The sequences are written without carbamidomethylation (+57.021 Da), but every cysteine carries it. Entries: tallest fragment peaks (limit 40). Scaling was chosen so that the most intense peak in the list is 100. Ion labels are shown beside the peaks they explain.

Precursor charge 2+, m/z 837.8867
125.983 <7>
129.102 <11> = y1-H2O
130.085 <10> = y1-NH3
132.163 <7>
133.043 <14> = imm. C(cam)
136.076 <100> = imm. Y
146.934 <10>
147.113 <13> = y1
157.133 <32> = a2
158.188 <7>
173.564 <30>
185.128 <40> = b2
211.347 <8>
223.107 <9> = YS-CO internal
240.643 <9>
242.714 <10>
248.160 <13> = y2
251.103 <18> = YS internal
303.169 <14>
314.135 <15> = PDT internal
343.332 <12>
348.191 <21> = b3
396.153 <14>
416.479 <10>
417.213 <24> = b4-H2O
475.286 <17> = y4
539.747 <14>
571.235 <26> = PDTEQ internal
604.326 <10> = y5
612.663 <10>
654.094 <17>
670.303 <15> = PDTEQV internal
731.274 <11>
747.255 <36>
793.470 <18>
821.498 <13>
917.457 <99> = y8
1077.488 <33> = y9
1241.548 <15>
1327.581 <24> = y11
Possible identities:
1) ALYSYCPDTEQVTK (confident, 99%)
Molecular formula: C73H111N17O26S
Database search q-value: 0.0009
Observed mass: 1673.759 Da
Residues the ladder does not order: A1-L2, S4-Y5, P7-T9, Q11-V12

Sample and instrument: Proteins were subjected to digestion with trypsin. Acquisition instrument: Orbitrap Fusion.